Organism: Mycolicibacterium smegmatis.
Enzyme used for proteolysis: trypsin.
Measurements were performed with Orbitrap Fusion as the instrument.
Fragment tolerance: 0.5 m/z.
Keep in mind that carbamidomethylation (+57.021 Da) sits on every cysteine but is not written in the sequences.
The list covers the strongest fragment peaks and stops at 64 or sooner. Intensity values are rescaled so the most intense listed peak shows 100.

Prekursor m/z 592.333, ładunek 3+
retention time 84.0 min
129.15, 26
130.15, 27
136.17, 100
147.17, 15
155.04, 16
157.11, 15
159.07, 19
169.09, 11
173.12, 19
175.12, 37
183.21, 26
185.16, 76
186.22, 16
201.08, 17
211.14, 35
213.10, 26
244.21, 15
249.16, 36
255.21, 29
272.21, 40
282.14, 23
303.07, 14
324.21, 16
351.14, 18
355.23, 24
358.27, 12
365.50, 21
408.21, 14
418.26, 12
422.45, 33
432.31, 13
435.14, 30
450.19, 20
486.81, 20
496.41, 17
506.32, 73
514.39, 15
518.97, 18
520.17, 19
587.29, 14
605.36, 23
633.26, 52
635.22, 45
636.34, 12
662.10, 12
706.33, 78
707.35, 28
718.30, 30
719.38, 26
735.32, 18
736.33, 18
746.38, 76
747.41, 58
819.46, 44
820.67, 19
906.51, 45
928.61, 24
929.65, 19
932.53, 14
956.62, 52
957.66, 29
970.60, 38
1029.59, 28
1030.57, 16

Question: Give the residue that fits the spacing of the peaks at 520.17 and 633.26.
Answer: The gap is 113.09, which matches leucine or isoleucine (L/I), residue mass 113.08.

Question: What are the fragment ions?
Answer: 175.12: y1+ +R, 272.21: y2+ +P, 435.14: y3+ +Y, 506.32: y4+ +A, 635.22: y5+ +E, 706.33: y6+ +A, 819.46: y7+ +L, 932.53: y8+ +L, 1029.59: y9+ +P, 520.17: b4+, 633.26: b5+ +I, 746.38: b6+ +I, 422.45: b7++ +P, 956.62: b8+ +L, 157.11: y1-H2O+, 418.26: y3-NH3+, 662.10: b12-H2O++, 605.36: a5+, 136.17: imm. Y, 636.34: y5+ isotope, 707.35: y6+ isotope, 957.66: b8+ isotope, 1030.57: y9+ isotope

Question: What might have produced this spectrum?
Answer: YREAIIPLLAEAYPR (confident, 99%)

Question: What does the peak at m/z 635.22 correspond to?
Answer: That peak, m/z 635.22, is y5+: the last 5 residues (EAYPR), charge 1+.

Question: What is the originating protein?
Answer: Trans-aconitate 2-methyltransferase (tam, I7G3M9), residues 220 to 234.

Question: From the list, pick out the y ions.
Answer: y1, y2, y3, y4, y5, y6, y7, y8 and y9.

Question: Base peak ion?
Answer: m/z 136.17 is assigned as imm. Y, that is, the immonium ion of tyrosine.